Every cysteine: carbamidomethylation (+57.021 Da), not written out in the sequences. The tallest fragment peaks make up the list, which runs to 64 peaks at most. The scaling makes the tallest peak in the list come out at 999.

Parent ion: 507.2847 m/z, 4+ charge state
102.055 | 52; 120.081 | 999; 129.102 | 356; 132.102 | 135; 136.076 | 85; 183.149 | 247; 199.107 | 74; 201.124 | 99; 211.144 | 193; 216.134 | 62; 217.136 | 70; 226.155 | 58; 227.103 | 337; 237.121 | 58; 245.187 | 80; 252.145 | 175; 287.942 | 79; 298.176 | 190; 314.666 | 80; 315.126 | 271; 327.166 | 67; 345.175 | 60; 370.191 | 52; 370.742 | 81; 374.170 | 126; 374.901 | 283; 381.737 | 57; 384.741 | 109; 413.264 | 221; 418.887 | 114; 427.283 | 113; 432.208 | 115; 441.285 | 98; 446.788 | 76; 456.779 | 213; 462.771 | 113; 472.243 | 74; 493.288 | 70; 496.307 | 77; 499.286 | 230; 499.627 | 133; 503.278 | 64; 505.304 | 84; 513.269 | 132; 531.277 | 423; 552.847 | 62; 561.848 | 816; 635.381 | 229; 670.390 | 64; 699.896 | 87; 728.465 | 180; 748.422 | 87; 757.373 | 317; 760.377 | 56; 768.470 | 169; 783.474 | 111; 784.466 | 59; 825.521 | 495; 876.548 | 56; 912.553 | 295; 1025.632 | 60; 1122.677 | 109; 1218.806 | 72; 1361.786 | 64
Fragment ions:
132.102,y1
211.144,y5³⁺
728.465,y6
825.521,y7
413.264,y7²⁺
912.553,y8
456.779,y8²⁺
1025.632,y9
1122.677,y10
561.848,y10²⁺
374.901,y10³⁺
635.381,y11²⁺
699.896,y12²⁺
748.422,y13²⁺
499.286,y13³⁺
216.134,b2
345.175,b3
432.208,b4
531.277,b5
314.666,b6²⁺
757.373,b7
552.847,y10-H2O²⁺
199.107,b2-NH3
327.166,b3-H2O
513.269,b5-H2O
370.191,b7-H2O²⁺
201.124,int. LS
226.155,int. PK
227.103,int. PE
298.176,int. PLS
374.170,int. PEF
102.055,imm(E)
120.081,imm(F)
Match: SKESVPEFPLSPPKKKDL 0.99
Calculated mass: 2025.1146 Da; Precursor error: -2.4 ppm; Matched intensity: 68%; Order taken from the database: S1-K2, K14-D17

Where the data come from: The sample derives from Homo sapiens. Fragmented using HCD.